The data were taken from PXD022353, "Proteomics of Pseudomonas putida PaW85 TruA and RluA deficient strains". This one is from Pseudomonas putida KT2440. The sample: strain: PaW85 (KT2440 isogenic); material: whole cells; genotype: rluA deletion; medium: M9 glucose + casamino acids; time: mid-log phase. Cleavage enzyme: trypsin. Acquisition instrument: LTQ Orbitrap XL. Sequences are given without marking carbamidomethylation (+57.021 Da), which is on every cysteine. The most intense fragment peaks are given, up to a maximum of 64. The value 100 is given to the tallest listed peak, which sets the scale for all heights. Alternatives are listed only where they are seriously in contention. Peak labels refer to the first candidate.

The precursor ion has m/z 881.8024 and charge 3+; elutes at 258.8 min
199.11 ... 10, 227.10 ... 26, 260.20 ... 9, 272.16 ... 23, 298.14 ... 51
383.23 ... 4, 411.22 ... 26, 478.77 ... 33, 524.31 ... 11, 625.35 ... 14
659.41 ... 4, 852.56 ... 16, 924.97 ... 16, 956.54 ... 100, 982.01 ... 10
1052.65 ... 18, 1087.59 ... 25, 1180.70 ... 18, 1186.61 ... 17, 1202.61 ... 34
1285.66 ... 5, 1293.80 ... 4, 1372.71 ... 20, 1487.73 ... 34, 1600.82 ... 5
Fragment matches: 260.20 [y2+ +LK] | 659.41 [y6+] | 956.54 [y9+ +PAE] | 478.77 [y9++] | 1087.59 [y10+ +M] | 1202.61 [y11+ +D] | 1372.71 [y13+ +GL] | 1487.73 [y14+ +D] | 1600.82 [y15+ +I] | 924.97 [y17++ +TF] | 1186.61 [y22++] | 272.16 [b3+ +GIT] | 199.11 [TP internal] | 227.10 [PE internal] | 298.14 [PEA internal] | 411.22 [PEAL internal] | 524.31 [PEALL internal] | 625.35 [PEALLT internal]
Candidates:
* GITPEALLTFIDGLDMPAEAKAELK (0.90)
Cleavages seen: 10 of 24; Source protein: Adenylosuccinate lyase (purB, Q88FR7); Location: 414-438; Taxon: Pseudomonas putida; Neutral mass: 2642.385 Da